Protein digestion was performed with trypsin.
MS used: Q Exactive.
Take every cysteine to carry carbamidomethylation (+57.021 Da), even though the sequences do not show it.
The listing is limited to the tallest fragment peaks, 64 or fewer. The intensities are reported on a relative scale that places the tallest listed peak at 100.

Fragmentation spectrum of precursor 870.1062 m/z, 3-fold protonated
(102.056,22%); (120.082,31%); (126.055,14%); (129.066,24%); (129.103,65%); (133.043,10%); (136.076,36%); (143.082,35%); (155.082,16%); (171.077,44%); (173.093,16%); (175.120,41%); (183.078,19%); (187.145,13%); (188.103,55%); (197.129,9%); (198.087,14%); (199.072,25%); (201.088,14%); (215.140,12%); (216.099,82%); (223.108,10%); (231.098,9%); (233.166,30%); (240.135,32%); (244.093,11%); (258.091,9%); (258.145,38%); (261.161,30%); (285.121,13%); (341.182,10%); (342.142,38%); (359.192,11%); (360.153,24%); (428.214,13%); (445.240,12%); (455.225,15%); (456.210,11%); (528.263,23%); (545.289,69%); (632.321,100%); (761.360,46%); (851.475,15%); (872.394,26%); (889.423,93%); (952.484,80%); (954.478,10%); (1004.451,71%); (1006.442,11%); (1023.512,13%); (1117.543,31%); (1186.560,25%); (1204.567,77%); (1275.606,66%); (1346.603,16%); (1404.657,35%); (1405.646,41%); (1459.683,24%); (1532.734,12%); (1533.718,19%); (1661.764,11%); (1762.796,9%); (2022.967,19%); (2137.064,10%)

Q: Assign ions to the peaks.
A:
y1+ +R: 175.120
y4+ +PCI: 545.289
y5+ +S: 632.321
y6+ +E: 761.360
y7+ +Q: 889.423
y8+ +D: 1004.451
y9+ +L: 1117.543
y10+ +S: 1204.567
y11+ +A: 1275.606
y12+ +E: 1404.657
y13+ +K: 1532.734
b2+ +NT: 216.099
b4+ +SG: 360.153
y4-NH3+: 528.263
y7-NH3+: 872.394
y10-H2O+: 1186.560
b2-H2O+: 198.087
b2-NH3+: 199.072
b3-H2O+: 285.121
b4-H2O+: 342.142
b5-H2O+: 455.225
b5-NH3+: 456.210
b19-H2O++: 1023.512
a2+: 188.103
int EA-CO: 173.093
int EA-H2O: 183.078
int LT-CO: 187.145
int LT-H2O: 197.129
int EA: 201.088
int LT: 215.140
int TE: 231.098
int LF-CO: 233.166
int EK-H2O: 240.135
int DQ: 244.093
int PC: 258.091
int EK: 258.145
int LF: 261.161
int TEK-H2O: 341.182
int TEK: 359.192
E immonium: 102.056
F immonium: 120.082
C(cam) immonium: 133.043

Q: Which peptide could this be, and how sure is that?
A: NTSGILFLTEKEASLDQESPCIR
Probability correct: 0.99

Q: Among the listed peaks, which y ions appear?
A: y1, y4, y5, y6, y7, y8, y9, y10, y11, y12 and y13.

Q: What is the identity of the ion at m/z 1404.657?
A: Ion y12+ is the peak at m/z 1404.657: the last 12 residues (EASLDQESPCIR), charge 1+.

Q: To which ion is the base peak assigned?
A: The annotation at m/z 632.321 is y5+, which stands for the last 5 residues (SPCIR), charge 1+.